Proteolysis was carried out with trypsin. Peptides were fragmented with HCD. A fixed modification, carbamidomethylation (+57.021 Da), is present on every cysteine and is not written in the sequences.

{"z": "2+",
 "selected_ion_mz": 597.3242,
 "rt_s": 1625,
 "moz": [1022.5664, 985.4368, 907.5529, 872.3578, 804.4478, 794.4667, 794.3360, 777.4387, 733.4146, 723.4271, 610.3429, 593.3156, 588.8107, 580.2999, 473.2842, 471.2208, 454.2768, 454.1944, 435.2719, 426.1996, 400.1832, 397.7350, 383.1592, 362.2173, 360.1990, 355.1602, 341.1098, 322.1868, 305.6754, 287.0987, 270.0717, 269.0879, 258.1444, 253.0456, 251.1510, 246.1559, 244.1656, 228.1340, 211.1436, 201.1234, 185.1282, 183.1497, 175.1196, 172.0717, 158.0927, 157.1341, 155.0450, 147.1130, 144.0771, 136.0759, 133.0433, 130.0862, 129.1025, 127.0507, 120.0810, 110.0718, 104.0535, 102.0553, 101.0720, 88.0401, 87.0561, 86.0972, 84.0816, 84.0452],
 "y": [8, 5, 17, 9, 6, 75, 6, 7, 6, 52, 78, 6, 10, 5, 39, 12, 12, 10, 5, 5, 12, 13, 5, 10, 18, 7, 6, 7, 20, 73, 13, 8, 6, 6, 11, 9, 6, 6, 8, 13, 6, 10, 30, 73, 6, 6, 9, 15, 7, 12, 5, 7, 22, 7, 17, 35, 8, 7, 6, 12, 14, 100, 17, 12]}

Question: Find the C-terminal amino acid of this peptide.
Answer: Arginine, written R.

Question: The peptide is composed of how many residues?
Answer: Residues: 11.

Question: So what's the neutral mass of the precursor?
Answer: The value is 1192.634 Da, the product of (m/z − 1.00728) and 2.

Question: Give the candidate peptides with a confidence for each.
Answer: NGDIALHLNAR
ID confidence: 0.99
Competing matches: none in contention

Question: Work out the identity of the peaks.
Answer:
  86.10 imm L/I
  87.06 a_1
  88.04 imm D
  110.07 imm H
  144.08 a_2
  155.05 b_2-NH3
  157.13 internal-IA-CO
  158.09 y_1-NH3
  172.07 b_2
  175.12 y_1
  185.13 internal-IA
  228.13 internal-LN
  246.16 y_2
  251.15 internal-LH
  269.09 b_3-H2O
  270.07 b_3-NH3
  287.10 b_3
  305.68 y_5^2
  322.19 internal-ALH
  360.20 y_3
  362.22 y_6^2
  383.16 b_4-NH3
  397.74 y_7^2
  400.18 b_4
  435.27 internal-IALH
  454.19 b_5-NH3
  454.28 y_8^2
  471.22 b_5
  473.28 y_4
  588.81 prec-NH3^2
  593.32 y_5-NH3
  610.34 y_5
  723.43 y_6
  777.44 y_7-NH3
  794.47 y_7
  907.55 y_8
  1022.57 y_9

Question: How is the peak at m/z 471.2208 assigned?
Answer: m/z 471.2208: b_5, the first 5 residues (NGDIA), charge 1+.